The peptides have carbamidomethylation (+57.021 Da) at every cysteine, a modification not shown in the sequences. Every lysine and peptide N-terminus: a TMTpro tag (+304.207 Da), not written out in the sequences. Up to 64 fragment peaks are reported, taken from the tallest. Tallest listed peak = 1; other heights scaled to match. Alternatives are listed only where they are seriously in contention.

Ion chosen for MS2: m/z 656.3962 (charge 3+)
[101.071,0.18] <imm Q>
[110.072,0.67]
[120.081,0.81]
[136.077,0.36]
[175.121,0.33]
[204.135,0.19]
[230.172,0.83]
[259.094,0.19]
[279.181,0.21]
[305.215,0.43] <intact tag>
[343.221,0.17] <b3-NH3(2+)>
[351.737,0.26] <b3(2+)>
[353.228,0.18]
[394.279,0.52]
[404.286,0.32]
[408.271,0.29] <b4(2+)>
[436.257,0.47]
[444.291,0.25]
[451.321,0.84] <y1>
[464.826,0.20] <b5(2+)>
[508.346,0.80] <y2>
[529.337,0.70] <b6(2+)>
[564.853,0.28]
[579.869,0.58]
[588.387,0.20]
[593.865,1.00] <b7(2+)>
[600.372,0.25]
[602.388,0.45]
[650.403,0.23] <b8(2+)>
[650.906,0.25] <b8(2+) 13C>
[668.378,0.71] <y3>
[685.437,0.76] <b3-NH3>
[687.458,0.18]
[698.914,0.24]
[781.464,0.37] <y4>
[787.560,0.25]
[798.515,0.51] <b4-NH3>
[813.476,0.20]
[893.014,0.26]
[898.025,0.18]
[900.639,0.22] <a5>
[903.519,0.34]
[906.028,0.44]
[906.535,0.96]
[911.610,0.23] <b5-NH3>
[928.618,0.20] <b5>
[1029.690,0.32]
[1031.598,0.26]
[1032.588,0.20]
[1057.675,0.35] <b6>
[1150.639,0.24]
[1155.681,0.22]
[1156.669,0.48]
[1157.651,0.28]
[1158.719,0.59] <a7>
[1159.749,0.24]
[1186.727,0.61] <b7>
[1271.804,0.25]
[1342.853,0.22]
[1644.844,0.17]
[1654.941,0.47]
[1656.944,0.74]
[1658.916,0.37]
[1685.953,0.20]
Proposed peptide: RLQLIEELCGK (very high)
Modified residues: only the fixed ones | Elemental formula: C74[13C]14H153N19[15N]4O24S | Explained intensity: 40% | Backbone bonds with an ion: 8 of 10 | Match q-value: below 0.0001 | Protein: Nesprin-1 (Syne1, Q6ZWR6) | Location: 1077-1087 | Taxon: Mus musculus

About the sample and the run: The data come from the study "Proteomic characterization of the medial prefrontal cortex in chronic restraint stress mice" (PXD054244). organism=Mus musculus. The sample: material: medial prefrontal cortex. Protein digestion was performed with trypsin. Instrument of acquisition: Orbitrap Fusion Lumos.